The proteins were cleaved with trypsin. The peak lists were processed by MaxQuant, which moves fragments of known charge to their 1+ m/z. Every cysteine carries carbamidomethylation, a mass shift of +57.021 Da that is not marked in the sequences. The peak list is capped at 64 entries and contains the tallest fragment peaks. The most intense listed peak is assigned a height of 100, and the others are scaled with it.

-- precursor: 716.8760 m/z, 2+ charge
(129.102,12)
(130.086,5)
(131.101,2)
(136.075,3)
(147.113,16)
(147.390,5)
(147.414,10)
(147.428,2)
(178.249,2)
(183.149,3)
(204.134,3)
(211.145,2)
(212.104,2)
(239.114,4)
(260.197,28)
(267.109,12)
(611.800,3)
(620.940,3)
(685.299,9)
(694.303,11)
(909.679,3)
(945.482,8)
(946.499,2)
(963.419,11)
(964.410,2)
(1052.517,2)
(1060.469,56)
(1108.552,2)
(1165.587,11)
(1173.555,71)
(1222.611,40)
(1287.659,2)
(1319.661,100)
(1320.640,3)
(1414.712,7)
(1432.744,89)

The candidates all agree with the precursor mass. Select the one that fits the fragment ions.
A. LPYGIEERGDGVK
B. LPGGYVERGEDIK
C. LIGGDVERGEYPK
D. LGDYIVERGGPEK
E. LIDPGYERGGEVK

Answer: B
Totals of matched b and y ions: 5 for A, 9 for B, 2 for C, 3 for D and 2 for E.

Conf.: 99%
Ion assignments: 147.113 is y1, 260.197 is y2, 1108.552 is y9, 1165.587 is y10, 1222.611 is y11, 611.800 is y11++, 1319.661 is y12, 211.145 is b2, 1173.555 is b11, 129.102 is y1-H2O, 130.086 is y1-NH3, 183.149 is a2, 1432.744 is precursor, 212.104 is int PGG, 136.075 is Imm-Y